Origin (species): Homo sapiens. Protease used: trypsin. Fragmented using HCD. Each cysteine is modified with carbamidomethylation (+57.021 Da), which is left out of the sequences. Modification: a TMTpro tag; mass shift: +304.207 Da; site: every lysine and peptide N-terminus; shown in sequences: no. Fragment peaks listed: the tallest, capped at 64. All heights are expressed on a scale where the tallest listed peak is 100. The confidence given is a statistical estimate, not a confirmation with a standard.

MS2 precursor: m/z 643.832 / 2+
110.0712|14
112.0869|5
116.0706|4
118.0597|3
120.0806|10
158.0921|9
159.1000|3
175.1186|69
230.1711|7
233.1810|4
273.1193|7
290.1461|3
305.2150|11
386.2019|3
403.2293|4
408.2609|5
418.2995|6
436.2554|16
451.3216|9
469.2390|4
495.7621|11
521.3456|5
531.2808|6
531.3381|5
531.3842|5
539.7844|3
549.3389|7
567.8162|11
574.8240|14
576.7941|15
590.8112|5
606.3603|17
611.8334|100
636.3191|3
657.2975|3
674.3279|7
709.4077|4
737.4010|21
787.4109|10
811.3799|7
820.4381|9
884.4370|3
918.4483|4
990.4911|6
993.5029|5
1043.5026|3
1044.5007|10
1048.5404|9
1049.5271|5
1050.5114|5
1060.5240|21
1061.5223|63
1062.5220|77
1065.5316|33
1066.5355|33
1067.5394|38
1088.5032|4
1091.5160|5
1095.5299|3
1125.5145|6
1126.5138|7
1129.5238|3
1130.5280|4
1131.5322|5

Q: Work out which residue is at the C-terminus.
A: R (arginine).

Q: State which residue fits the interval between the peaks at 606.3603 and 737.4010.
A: Between the peaks lies a gap of 131.0407, matching methionine (M), for which the residue mass is 131.0405.

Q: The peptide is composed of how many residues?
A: 8 residues.

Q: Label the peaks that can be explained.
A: 175.1186: y_1+ | 290.1461: y_2+ | 403.2293: y_3+ | 436.2554: b_1+ | 549.3389: b_2+ | 606.3603: b_3+ | 737.4010: b_4+ | 884.4370: b_5+ | 158.0921: y_1-NH3+ | 273.1193: y_2-NH3+ | 386.2019: y_3-NH3+ | 674.3279: y_6-CH4SO+ | 787.4109: y_7-CH4SO+ | 820.4381: b_5-CH4SO+ | 408.2609: a_1+ | 521.3456: a_2+ | 709.4077: a_4+ | 611.8334: p-CH4SO++ | 112.0869: imm. R-NH3 | 305.2150: intact tag

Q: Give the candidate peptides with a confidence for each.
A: MIGMM[Oxidation]LDR (95%)